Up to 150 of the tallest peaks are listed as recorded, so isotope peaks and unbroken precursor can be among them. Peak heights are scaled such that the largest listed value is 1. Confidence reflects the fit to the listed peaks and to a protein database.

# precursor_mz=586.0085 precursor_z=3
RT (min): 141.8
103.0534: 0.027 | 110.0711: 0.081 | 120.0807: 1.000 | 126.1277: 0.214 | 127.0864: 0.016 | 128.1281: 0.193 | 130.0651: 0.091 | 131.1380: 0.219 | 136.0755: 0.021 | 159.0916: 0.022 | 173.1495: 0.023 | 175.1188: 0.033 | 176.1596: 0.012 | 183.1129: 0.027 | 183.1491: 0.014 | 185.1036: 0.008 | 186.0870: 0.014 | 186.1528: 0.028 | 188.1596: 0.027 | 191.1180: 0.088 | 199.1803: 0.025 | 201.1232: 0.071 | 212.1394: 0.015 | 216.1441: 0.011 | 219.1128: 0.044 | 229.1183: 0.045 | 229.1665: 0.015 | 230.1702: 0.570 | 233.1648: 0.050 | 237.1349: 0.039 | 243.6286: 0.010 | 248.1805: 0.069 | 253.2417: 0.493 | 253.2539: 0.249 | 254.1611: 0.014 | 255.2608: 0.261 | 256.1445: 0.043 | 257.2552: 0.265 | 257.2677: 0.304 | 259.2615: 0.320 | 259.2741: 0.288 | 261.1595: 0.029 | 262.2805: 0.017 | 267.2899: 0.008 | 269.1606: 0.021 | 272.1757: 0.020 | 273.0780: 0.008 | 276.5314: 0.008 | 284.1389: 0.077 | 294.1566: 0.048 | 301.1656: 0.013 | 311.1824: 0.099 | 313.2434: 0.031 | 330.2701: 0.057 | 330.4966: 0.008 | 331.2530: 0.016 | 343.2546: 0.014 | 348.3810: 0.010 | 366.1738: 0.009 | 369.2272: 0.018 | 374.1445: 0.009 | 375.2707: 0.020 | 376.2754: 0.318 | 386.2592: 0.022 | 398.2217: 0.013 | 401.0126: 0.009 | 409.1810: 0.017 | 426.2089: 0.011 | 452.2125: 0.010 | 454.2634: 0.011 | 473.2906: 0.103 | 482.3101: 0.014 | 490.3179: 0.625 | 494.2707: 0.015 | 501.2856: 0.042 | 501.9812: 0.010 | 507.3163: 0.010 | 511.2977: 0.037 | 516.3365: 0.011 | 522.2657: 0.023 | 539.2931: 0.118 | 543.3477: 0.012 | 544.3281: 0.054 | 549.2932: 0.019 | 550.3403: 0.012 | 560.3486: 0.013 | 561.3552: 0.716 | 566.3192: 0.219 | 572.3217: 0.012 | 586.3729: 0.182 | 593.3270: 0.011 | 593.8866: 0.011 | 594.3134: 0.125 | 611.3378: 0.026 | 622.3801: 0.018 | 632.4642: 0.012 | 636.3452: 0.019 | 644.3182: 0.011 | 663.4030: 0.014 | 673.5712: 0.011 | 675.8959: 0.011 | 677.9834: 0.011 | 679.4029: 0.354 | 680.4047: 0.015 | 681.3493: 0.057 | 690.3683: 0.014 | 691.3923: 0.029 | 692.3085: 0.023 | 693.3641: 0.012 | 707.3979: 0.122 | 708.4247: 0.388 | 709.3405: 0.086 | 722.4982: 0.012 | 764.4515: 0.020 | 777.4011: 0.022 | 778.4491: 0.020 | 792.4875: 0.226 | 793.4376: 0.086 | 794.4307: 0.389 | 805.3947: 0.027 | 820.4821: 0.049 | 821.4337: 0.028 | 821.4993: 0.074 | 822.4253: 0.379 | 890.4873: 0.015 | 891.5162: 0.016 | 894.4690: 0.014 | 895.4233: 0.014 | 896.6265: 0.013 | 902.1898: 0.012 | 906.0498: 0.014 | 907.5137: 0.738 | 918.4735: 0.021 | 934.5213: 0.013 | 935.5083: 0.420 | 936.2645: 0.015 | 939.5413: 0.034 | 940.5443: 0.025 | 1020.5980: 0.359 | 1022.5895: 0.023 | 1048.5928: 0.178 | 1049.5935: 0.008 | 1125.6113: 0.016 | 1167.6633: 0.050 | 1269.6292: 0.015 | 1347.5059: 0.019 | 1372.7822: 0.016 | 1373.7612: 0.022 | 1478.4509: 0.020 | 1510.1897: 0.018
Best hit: IDGPRPWLLFANK[TMT6plex] (prob. 99%)
Calculated mass: 1755.0035 Da | Intensity explained: 56% | Cleavages seen: 9 of 12 | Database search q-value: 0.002 | Precursor neutral mass: 1755.004 Da
Peak labels: Imm-F = 120.0807, reporter ion = 126.1277, reporter ion = 128.1281, reporter ion = 131.1380, Imm-W = 159.0916, a2 = 201.1232, b2 = 229.1183, intact tag = 230.1702, int. GPR = 311.1824, y1 = 376.2754, int. DGPR = 426.2089, y2-NH3 = 473.2906, y2 = 490.3179, a5 = 511.2977, b5-NH3 = 522.2657, b5 = 539.2931, y3-H2O = 543.3477, y3-NH3 = 544.3281, y3 = 561.3552, b6 = 636.3452, y4-NH3 = 691.3923, y4 = 708.4247, y11²⁺ = 764.4515, a7 = 794.4307, b7-NH3 = 805.3947, b7 = 822.4253, a8 = 907.5137, b8-NH3 = 918.4735, b8 = 935.5083, a9 = 1020.5980, b9 = 1048.5928, b9 iso1 = 1049.5935

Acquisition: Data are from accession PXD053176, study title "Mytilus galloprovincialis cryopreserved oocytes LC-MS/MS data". The specimen is from Mytilus galloprovincialis. Conditions of this sample: material: oocytes; multiplexed conditions: seawater control, DMSO 1.5 M, ethylene glycol 1.5 M, each cryoprotectant with flash freezing or monitored slow freezing; fraction: 8. Digested with trypsin. The experiment used LTQ Orbitrap Elite as its mass spectrometer.